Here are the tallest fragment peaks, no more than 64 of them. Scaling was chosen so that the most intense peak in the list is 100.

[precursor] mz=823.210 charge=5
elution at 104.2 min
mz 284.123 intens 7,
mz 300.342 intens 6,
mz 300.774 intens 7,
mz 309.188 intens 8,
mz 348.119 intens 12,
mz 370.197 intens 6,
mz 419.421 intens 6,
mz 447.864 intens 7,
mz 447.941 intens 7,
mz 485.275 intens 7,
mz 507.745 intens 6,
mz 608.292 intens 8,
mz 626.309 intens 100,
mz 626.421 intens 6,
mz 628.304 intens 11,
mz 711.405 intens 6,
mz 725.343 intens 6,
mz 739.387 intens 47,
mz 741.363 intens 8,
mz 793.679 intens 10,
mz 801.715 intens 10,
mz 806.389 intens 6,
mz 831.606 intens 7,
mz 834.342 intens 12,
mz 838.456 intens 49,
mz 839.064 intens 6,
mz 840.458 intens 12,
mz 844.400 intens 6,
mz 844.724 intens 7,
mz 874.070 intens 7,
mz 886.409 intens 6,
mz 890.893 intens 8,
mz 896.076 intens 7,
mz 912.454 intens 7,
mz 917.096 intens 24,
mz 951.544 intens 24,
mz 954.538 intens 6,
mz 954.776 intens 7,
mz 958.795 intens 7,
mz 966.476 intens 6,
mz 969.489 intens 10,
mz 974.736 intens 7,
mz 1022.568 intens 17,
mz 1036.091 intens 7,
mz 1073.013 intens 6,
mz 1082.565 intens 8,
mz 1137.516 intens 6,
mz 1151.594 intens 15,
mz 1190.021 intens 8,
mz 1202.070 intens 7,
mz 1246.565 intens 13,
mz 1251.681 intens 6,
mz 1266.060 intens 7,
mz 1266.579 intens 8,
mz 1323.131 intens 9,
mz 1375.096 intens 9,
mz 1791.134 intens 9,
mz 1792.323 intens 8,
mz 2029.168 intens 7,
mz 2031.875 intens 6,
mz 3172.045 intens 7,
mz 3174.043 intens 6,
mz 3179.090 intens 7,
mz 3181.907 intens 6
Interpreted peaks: y5+ at 626.31 | y6+ at 739.39 | y6++ at 370.20 | y7+ at 838.46 | y8+ at 951.54 | y9+ at 1022.57 | y10+ at 1151.59 | b3+ at 348.12 | b14++ at 834.34 | b15++ at 890.89 | b21++ at 1190.02 | b21+++ at 793.68 | b22++ at 1246.57 | b23+++ at 874.07 | b24+++ at 917.10 | b25+++ at 954.78 | b3-CH4SO+ at 284.12
Sequences that fit: {"AM[Oxidation]EVDERPTEQYSDIGGLDKQIQELVEAIVLPMNHK": "strong, 90%"}
Modifications: oxidation on M2
Formula: C177H287N47O61S2
Share of listed intensity explained: 52%
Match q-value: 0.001
Species: Homo sapiens
Measured neutral mass: 4111.014 Da
Stretches of unproven order: A1-E3, V4-D14, G16-Q21, P32-K36

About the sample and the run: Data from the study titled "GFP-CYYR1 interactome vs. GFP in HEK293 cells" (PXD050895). Derived from Homo sapiens. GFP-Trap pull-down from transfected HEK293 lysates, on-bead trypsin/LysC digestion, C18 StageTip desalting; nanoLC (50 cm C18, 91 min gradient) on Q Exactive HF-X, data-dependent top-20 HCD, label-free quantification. Experimental condition: strain: HEK293; material: cell lysate; extract: GFP-Trap affinity pull-down. enzyme=trypsin. Instrument = Q Exactive HF-X; fragmentation = HCD.